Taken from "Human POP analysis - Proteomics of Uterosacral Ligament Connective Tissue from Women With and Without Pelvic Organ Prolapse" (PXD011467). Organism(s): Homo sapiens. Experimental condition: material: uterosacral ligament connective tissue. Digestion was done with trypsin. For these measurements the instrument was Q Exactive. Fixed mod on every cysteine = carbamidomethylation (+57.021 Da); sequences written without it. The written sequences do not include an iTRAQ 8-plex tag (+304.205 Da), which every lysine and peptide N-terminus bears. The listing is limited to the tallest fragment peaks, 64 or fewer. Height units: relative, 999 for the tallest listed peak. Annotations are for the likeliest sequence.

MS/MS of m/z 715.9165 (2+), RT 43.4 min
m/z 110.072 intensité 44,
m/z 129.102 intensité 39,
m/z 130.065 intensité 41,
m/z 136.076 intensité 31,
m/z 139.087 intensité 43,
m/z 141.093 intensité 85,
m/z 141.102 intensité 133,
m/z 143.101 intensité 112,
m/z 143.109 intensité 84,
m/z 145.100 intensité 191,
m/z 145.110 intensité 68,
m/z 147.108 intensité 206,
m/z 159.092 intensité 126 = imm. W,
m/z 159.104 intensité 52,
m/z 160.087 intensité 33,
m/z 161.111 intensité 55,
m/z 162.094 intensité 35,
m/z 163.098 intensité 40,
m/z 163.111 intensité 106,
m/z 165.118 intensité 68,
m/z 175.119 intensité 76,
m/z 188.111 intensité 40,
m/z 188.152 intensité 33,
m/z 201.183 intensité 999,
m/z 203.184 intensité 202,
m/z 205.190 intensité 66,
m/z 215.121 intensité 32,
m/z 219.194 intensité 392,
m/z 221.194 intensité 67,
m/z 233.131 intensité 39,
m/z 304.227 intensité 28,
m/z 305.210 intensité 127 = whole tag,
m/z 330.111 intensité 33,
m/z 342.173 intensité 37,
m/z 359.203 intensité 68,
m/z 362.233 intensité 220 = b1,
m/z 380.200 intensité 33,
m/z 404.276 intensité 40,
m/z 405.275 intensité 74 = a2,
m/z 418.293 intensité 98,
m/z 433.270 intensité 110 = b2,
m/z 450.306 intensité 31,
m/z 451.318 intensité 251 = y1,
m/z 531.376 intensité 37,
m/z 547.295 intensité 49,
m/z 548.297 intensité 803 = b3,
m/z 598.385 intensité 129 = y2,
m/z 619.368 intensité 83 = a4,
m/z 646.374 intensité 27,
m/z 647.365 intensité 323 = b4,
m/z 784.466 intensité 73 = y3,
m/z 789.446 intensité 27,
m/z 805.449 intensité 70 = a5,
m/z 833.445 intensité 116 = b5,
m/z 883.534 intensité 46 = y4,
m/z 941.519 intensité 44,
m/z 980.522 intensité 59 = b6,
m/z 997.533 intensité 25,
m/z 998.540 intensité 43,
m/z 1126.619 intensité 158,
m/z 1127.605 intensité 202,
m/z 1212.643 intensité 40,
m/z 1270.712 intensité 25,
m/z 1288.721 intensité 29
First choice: GADVWFK [high, 99%]
Calculated mass: 1429.8179 Da
Precursor error: +0.4 ppm
Matched intensity: 37%
Backbone bonds with an ion: 6 of 6
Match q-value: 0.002
Taxon: Homo sapiens
Measured neutral mass: 1429.818 Da
Stretches of unproven order: none